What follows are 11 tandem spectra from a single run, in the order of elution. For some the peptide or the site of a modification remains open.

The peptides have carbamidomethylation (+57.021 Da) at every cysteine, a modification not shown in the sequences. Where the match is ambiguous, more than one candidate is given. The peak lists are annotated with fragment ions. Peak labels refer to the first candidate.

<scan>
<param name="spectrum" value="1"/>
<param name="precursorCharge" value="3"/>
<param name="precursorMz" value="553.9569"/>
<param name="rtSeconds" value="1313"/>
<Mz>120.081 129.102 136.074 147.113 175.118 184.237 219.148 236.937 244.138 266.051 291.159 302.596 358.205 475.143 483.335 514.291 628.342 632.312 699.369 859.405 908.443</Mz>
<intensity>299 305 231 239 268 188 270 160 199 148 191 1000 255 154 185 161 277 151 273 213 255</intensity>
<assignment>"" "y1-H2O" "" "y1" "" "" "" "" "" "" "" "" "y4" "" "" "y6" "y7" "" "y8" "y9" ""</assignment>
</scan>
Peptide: VKGSLTVDCANGVGGPK at M+1 (very likely, 90%)
Modifications: only the fixed ones; Backbone bonds with an ion: 6 of 16

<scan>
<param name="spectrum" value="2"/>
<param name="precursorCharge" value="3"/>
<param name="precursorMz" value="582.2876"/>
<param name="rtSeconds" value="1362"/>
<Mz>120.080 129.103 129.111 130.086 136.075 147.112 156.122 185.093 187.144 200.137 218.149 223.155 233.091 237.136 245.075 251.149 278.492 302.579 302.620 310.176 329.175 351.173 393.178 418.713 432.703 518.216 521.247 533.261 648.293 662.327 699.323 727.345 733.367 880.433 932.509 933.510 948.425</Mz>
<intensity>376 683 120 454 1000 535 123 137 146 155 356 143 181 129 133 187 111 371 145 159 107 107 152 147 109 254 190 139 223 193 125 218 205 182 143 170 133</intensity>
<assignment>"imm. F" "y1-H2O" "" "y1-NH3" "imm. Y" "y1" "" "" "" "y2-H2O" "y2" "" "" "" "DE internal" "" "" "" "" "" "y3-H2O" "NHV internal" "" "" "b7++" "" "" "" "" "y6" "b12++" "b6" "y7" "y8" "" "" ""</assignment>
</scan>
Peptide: YNNHVVHFATVDEAK at M+1 (near certain, 99%)
Modifications: none; Backbone bonds with an ion: 7 of 14

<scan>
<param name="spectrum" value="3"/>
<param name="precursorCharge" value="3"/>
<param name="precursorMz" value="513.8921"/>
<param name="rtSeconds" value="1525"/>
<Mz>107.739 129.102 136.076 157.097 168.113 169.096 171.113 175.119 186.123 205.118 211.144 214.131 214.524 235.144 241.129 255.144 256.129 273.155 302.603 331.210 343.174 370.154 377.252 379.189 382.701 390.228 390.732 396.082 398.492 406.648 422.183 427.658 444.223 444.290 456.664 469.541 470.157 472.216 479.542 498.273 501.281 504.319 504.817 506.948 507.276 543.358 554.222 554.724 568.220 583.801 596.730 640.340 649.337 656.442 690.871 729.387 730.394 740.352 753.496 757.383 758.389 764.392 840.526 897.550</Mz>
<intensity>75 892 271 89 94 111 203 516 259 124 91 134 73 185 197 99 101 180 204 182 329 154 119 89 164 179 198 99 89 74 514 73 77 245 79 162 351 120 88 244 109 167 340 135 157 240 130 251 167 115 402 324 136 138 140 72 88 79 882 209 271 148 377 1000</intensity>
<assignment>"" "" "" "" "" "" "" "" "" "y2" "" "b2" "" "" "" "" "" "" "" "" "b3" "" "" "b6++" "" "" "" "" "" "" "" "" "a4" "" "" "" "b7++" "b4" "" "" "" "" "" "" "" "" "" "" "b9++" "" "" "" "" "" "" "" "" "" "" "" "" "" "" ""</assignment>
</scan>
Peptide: GREEEREPVTVSV, carrying an iron(III) ion in place of three protons (+52.911 Da) at an undetermined site (toss-up, 40%)

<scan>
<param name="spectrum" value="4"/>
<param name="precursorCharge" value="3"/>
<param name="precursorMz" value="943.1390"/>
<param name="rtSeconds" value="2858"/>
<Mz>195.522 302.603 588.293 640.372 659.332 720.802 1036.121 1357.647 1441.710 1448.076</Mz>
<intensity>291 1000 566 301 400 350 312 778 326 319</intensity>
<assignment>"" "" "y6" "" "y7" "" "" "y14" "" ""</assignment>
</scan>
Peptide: LKTDNTPITDDAALPSSNEAIAPSDAAK at M+1 (toss-up, 55%)

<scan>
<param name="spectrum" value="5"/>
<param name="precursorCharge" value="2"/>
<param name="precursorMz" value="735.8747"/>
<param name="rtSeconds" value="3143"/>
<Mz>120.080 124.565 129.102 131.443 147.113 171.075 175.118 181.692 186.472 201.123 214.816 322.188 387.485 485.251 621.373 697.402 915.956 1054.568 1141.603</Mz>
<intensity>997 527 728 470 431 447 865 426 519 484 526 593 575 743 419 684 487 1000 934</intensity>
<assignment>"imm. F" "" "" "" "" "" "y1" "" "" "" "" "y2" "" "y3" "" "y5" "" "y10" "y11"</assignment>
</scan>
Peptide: EAQSGGSGVVIYFR at M+1 (very likely, 90%)
Modifications: none; Backbone bonds with an ion: 6 of 13

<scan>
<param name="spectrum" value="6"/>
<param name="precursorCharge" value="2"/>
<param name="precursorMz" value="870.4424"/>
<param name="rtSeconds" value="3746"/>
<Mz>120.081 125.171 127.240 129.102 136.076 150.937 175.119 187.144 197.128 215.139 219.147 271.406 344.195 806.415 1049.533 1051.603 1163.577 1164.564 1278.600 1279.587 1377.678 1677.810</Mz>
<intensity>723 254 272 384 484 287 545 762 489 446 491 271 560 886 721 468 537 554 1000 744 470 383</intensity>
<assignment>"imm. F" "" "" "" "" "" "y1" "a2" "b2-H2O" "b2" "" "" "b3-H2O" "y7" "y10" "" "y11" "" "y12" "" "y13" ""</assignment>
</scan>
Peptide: ITFVDNGSVSFSNPVR at M+1 (very likely, 90%)
Modifications: none; Backbone bonds with an ion: 7 of 15

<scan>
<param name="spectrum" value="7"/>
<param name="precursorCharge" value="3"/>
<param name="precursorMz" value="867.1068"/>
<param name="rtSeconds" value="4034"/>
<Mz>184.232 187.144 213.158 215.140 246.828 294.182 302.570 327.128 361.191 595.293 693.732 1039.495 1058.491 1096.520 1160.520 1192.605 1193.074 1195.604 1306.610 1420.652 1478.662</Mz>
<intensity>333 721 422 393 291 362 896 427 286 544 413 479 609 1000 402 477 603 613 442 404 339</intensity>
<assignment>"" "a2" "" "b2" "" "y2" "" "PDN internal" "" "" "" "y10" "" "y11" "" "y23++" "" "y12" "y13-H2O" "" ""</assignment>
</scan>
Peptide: LTPDNVGVDHIIEVGGSGTLNESFK at M+1 (toss-up, 60%)

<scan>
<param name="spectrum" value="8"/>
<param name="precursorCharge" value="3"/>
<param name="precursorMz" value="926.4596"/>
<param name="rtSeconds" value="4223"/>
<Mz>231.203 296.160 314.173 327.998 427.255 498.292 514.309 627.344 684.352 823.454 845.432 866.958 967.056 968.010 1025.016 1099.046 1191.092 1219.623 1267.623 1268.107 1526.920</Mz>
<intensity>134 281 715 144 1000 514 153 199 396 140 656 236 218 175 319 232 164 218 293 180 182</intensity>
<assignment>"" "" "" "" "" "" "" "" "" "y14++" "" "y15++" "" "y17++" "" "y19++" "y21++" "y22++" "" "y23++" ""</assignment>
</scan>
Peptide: GNAPGPSFDTTSVGEN[Deamidated]IVFRPSVNWK (toss-up, 55%); GNAPGPSFDTTSVGENIVFRPSVN[Deamidated]WK (long shot, 20%)
Same sequence; the site is what is uncertain.

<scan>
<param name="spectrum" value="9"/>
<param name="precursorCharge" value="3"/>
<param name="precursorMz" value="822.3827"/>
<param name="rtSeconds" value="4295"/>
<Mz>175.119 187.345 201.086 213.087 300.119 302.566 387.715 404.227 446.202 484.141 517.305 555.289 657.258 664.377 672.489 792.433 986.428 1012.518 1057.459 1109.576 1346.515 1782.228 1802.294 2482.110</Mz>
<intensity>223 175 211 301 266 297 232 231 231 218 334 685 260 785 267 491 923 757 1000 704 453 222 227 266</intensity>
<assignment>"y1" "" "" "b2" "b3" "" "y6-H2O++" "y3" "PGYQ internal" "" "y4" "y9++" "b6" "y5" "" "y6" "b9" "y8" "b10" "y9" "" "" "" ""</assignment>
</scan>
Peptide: DPSGFH[Oxidation]TLDAPDSPGYQFLQTR (likely, 70%)

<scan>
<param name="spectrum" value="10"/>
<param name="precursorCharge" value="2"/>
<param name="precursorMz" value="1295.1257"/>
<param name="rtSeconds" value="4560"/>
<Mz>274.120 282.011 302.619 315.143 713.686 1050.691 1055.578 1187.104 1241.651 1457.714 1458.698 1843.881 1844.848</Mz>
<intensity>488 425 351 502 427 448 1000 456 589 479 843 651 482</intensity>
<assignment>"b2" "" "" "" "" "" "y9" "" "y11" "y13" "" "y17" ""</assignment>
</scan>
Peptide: SWVWNATADVSEGEPEQQTLAIR at M+2 (toss-up, 55%)

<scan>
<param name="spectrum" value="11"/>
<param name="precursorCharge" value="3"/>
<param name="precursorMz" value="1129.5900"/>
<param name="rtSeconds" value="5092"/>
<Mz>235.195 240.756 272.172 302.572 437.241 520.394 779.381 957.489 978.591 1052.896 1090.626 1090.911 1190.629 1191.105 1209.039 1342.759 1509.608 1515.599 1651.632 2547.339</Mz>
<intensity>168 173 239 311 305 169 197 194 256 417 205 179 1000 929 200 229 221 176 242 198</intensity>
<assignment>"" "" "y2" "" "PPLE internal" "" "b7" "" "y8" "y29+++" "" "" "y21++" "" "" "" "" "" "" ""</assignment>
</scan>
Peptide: NDPPLELAGVPGLQNDNDGKISYVTFVLFPR at M+1 (toss-up, 55%)

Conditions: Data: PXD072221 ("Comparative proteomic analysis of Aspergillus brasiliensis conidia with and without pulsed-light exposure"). The biological source of the sample is Aspergillus brasiliensis CBS 101740. Sample details: strain: CBS 101740; material: conidia; treatment: untreated control; dose: 0 J/cm2. The digesting enzyme was trypsin. Tandem mass spectra were obtained on Q Exactive HF.